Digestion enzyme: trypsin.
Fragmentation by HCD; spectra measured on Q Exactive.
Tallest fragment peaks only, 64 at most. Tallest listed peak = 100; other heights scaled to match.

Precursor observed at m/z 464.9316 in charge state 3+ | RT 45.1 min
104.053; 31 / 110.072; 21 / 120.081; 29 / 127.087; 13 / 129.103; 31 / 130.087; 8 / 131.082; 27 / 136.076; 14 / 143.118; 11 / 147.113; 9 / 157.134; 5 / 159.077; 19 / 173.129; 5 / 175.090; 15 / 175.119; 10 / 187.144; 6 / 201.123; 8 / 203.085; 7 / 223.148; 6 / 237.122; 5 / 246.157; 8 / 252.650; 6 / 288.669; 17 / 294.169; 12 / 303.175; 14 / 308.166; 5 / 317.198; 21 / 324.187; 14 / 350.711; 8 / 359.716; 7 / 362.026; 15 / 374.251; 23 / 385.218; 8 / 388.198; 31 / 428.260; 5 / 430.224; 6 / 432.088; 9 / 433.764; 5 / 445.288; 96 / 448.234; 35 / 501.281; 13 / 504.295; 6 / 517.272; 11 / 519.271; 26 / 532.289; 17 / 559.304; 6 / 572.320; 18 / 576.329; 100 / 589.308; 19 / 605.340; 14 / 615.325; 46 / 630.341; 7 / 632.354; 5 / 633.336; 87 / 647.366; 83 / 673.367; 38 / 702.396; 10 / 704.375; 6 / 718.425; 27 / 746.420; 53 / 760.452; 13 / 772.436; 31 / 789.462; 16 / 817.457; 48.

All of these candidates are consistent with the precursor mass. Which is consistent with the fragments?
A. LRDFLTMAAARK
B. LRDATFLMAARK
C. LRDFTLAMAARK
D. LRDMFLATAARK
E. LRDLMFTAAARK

C
b and y ions that find a matching peak: 9 for A, 9 for B, 14 for C, 5 for D and 5 for E.

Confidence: 0.99
Peak assignments: 104.053 (imm(M)), 120.081 (imm(F)), 127.087 (b2-NH3++), 129.103 (y1-H2O), 130.087 (y1-NH3), 147.113 (y1), 175.090 (int. AM-CO), 203.085 (int. AM), 223.148 (y4++), 288.669 (y5++), 308.166 (b5-H2O++), 324.187 (y6++), 374.251 (y3), 385.218 (b3), 428.260 (y4-NH3), 430.224 (int. MAAR), 445.288 (y4), 504.295 (a4), 532.289 (b4), 559.304 (y5-NH3), 576.329 (y5), 605.340 (a5), 615.325 (b5-H2O), 630.341 (y6-NH3), 633.336 (b5), 647.366 (y6), 718.425 (a6), 746.420 (b6), 760.452 (y7), 789.462 (a7), 817.457 (b7)